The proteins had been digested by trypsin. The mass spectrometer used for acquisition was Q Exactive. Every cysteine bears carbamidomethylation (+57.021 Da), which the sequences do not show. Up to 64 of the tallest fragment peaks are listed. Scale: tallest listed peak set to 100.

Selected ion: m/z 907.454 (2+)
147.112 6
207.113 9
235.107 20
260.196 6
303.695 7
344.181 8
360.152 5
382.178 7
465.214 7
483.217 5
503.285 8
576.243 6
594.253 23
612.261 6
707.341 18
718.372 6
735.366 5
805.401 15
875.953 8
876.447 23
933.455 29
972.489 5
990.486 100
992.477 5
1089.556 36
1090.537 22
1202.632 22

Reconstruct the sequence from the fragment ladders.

The neutral mass of the precursor (m/z 907.454, 2+) is 1812.893 Da.

y ions: C-terminus first, starting mass water plus a proton (19.018):
y1 147.112: +128.094 = K
y2 260.196: +113.084 = L/I
y 503.285: +243.089 = possibly D + Q, or E + N, or G + W (order not shown)
y 718.372: +215.087 = possibly N + T, or Q + S (order not shown)
y 805.401: +87.029 = S
y 876.447: +71.046 = A
y 933.455: +57.008 = G
y 990.486: +57.031 = G
y 1089.556: +99.070 = V
y 1202.632: +113.076 = L/I
From the final y ion to the full peptide (MH+): 611.27 = an open gap

b series from the N-terminal end, starting value H+ (1.007):
b2 235.107: +234.100 = possibly A + Y, or F + S, or H + P (order not shown)
b3 382.178: +147.071 = F
b4 483.217: +101.039 = T
b5 612.261: +129.044 = E

From these steps alone: (234.100 Da)FTELVGGAS(215.087 Da)(243.089 Da)LK. L = Leu or Ile.

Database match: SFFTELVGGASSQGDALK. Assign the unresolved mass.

234.100 = SF (calculated 234.100)
215.087 = SQ (calculated 215.091)
243.089 = GDA (calculated 243.086)
The whole peptide comes to 1812.889 Da, against 1812.893 measured.

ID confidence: almost certain, 99%
Peak labels: y1 at 147.11; a2 at 207.11; b2 at 235.11; y2 at 260.20; internal-TEL at 344.18; internal-SSQG at 360.15; b3 at 382.18; b4-H2O at 465.21; b4 at 483.22; y5 at 503.29; b5-H2O at 594.25; b5 at 612.26; b6-H2O at 707.34; y7 at 718.37; y8 at 805.40; y9 at 876.45; y10 at 933.46; y11-H2O at 972.49; y11 at 990.49; y12 at 1089.56; y13 at 1202.63